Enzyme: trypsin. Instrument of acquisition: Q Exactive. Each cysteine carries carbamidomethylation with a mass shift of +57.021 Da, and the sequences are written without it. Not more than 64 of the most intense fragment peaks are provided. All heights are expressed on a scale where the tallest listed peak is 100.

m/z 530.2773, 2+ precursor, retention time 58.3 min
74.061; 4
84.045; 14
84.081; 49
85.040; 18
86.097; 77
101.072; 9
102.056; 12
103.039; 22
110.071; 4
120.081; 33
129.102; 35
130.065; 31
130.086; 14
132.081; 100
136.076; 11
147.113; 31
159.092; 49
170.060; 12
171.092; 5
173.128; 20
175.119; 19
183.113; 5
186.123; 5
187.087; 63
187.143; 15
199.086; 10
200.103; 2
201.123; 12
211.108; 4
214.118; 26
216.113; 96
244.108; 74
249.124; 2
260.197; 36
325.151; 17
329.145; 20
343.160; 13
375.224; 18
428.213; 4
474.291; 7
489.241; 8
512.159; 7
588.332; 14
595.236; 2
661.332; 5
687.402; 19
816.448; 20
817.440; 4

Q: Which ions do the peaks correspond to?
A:
147.113  y1
260.197  y2
375.224  y3
474.291  y4
588.332  y5
687.402  y6
816.448  y7
244.108  b2
129.102  y1-H2O
130.086  y1-NH3
216.113  a2
186.123  int(VN-CO)
214.118  int(VN)
325.151  int(EVN-H2O)
329.145  int(NVD)
343.160  int(EVN)
428.213  int(VNVD)
84.045  imm. E-H2O
84.081  imm. K-NH3
86.097  imm. L/I
102.056  imm. E
159.092  imm. W

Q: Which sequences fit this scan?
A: GWEVNVDLK
Posterior probability: 99%

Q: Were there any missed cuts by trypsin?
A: Zero.

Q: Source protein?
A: F9D12.3 protein (F9D12.3, O81499), residues 141 to 149 (not unique: other genes encoding it, 21).

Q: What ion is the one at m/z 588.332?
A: Peak at m/z 588.332, assigned y5: the last 5 residues (NVDLK), charge 1+.